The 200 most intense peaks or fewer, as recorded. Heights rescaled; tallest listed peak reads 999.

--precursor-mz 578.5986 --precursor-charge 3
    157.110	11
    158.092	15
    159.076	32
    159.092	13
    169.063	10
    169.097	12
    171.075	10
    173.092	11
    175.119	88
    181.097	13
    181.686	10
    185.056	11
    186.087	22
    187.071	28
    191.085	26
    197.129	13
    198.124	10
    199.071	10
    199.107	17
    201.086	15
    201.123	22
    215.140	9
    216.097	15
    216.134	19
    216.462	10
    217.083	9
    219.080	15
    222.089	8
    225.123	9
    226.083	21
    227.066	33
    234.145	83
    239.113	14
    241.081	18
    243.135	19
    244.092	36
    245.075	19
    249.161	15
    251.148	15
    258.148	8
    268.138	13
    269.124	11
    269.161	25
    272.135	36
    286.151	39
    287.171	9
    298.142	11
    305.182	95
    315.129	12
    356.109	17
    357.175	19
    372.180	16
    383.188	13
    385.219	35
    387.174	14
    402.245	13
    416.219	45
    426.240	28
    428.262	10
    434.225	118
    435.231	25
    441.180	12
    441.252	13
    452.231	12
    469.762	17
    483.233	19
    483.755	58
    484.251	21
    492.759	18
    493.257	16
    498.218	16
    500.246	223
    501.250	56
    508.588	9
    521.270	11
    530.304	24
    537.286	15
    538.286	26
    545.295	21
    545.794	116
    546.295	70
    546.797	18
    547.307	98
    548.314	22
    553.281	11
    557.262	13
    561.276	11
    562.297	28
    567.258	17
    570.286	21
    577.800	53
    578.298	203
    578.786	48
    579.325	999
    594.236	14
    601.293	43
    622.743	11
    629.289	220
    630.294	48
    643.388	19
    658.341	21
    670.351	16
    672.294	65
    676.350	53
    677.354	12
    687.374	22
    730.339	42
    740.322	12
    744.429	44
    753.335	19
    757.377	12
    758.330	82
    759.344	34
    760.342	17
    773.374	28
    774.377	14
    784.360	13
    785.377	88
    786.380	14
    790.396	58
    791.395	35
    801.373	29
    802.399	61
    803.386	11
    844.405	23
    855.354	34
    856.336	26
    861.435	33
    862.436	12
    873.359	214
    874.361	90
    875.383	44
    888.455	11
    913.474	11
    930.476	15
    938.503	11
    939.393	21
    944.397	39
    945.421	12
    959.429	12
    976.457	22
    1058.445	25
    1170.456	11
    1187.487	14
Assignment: RDLDEEDANEIEASK
Estimated probability: 99%
Modified residues: none; Monoisotopic mass: 1732.7752 Da; Intensity explained: 44%; Bonds covered: 12 of 14; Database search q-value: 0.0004; Source protein: Succinate--CoA ligase [ADP-forming] subunit beta (sucC, Q1LR71); Organism: Cupriavidus metallidurans; Precursor neutral mass: 1732.774 Da; Cleavage: one end was not made by the enzyme; Order not shown by the fragments: R1-D2, S14-K15
Annotated peaks: 158.092 (int(AN-CO)), 159.076 (int(AS)), 173.092 (int(EA-CO)), 186.087 (int(AN)), 187.071 (int(DA)), 201.086 (int(EA)), 215.140 (int(EI-CO)), 216.097 (int(NE-CO)), 216.134 (y2-H2O), 217.083 (int(DE-CO)), 225.123 (int(EI-H2O)), 226.083 (int(NE-H2O)), 227.066 (int(DE-H2O)), 234.145 (y2), 243.135 (int(EI)), 244.092 (int(NE)), 245.075 (int(DE)), 272.135 (b2), 287.171 (y3-H2O), 305.182 (y3), 315.129 (int(ANE)), 357.175 (int(NEI)), 385.219 (b3), 416.219 (y4-H2O), 434.225 (y4), 435.231 (y4 isotope), 500.246 (b4), 501.250 (b4 isotope), 547.307 (y5), 548.314 (y5 isotope), 601.293 (a5), 629.289 (b5), 630.294 (b5 isotope), 658.341 (y6-H2O), 676.350 (y6), 677.354 (y6 isotope), 730.339 (a6), 740.322 (b6-H2O), 758.330 (b6), 773.374 (y7-NH3), 774.377 (y7-NH3 isotope), 790.396 (y7), 791.395 (y7 isotope), 844.405 (y8-NH3), 855.354 (b7-H2O), 856.336 (b7-NH3), 861.435 (y8), 862.436 (y8 isotope), 873.359 (b7), 874.361 (b7 isotope), 944.397 (b8), 959.429 (y9-NH3), 976.457 (y9), 1058.445 (b9), 1170.456 (b10-NH3), 1187.487 (b10)

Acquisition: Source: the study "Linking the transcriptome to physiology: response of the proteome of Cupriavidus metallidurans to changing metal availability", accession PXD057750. Species sampled: Cupriavidus metallidurans CH34. Recorded for this sample: medium: Tris-buffered mineral salt medium with sodium gluconate. Protein digestion was performed with trypsin. Mass spectrometer Orbitrap Exploris 480, fragmentation HCD.